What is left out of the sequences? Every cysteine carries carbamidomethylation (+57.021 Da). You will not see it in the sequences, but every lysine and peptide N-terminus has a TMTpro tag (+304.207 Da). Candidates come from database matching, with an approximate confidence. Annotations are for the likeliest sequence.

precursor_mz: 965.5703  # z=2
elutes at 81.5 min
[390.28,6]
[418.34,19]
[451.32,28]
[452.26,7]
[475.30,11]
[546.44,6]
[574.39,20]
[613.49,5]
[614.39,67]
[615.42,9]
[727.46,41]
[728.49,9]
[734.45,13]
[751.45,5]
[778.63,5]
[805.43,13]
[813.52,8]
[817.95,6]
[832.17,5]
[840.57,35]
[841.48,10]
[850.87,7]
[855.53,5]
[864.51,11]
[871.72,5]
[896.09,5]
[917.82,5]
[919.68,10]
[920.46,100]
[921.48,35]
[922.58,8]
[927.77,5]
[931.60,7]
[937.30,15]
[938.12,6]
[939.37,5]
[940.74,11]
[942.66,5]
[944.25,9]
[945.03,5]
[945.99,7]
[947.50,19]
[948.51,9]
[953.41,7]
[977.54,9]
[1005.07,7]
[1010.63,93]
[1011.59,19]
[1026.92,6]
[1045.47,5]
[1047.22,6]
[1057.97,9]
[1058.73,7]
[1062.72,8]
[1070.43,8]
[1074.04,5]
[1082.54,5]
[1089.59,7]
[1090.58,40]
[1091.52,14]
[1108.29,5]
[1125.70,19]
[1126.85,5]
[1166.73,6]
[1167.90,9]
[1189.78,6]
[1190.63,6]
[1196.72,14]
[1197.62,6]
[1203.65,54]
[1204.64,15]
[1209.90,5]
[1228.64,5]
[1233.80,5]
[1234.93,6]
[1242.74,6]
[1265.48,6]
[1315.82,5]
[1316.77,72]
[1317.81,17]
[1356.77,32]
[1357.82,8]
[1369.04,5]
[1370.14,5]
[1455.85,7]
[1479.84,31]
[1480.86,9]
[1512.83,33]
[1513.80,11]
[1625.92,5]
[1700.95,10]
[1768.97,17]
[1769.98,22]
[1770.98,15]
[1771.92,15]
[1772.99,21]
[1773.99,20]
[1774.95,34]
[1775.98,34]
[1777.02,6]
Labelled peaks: 451.32: y1; 614.39: y2; 727.46: y3; 840.57: y4; 1010.63: y6; 1125.70: y7; 1196.72: y8; 1356.77: y9; 1455.85: y10; 1512.83: y11; 418.34: b1; 475.30: b2; 574.39: b3; 734.45: b4; 805.43: b5; 920.46: b6; 977.54: b7; 1090.58: b8; 1203.65: b9; 1316.77: b10; 1479.84: b11; 390.28: a1; 546.44: a3; 452.26: y1 iso1; 615.42: y2 iso1; 728.49: y3 iso1; 841.48: y4 iso1; 921.48: b6 iso1; 1011.59: y6 iso1; 1091.52: b8 iso1; 1126.85: y7 iso1; 1197.62: y8 iso1; 1204.64: b9 iso1; 1317.81: b10 iso1; 1357.82: y9 iso1; 1480.86: b11 iso1; 1513.80: y11 iso1
Possible peptides:
1) LGVCAN[Deamidated]GLLIYK	0.99
Modifications: deamidation on N6
Monoisotopic mass: 1929.1255 Da
Backbone bonds with an ion: 11 of 11
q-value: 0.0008
From protein: Band 4.1-like protein 2 (EPB41L2, O43491)
Protein positions: 421-432
Species: Homo sapiens
Order not fixed by the main ion series: none

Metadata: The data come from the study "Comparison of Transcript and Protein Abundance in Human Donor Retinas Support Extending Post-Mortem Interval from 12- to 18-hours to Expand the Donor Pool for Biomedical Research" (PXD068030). Derived from Homo sapiens. The sample: material: retina (macular punch inferior to fovea); mixed in multiplex: post-mortem interval 12 h and 18 h, 7 donors; fraction: high pH fraction 33% acetonitrile. Proteolysis: trypsin. Acquired on Orbitrap Eclipse with CID. Fragment tolerance: 0.5 m/z.